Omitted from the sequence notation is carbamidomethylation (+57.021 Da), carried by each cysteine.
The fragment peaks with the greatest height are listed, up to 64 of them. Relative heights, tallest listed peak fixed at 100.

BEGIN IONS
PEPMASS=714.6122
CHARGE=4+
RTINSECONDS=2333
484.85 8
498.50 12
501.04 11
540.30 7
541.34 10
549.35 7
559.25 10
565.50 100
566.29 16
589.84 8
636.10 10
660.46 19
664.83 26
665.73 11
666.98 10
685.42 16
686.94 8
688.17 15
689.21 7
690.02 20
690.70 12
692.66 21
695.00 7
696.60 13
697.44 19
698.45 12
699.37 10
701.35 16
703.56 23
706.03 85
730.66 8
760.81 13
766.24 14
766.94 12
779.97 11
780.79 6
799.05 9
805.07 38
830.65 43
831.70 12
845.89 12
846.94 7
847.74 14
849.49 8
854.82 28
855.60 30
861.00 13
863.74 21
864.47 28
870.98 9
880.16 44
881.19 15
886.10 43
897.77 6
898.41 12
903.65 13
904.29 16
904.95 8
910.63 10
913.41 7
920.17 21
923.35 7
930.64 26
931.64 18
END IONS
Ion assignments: 549.35 b10++ | 559.25 b5 | 565.50 y10++ | 730.66 y13++ | 779.97 y14++ | 805.07 y22+++ | 830.65 y15++ | 880.16 y16++ | 886.10 y24+++ | 930.64 y17++
Top hit: VTDKDGNEHTVTVSKDEGVRPTTLEK - 99%
Modified residues: none
Molecular formula: C119H199N35O46
Theoretical neutral mass: 2854.4308 Da
Precursor error: -3.9 ppm
Intensity explained: 29%
Neutral mass: 2854.420 Da
Residues the ladder does not order: V1-T2, D3-K4, G6-H9, S14-D16, E17-K26

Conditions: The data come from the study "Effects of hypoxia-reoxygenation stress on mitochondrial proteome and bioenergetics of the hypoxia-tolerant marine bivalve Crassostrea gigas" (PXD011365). This sample is of Magallana gigas origin. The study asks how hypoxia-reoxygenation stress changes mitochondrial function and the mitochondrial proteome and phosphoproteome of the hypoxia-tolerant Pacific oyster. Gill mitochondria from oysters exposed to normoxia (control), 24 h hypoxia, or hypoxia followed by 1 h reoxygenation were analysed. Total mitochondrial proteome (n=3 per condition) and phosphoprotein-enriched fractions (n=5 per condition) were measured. Experimental condition: material: gill mitochondria; extract: phosphoprotein-enriched mitochondrial proteins. The protease used was trypsin. Spectra were acquired by CID fragmentation. Low-resolution MS/MS; allow 0.5 m/z on fragment masses.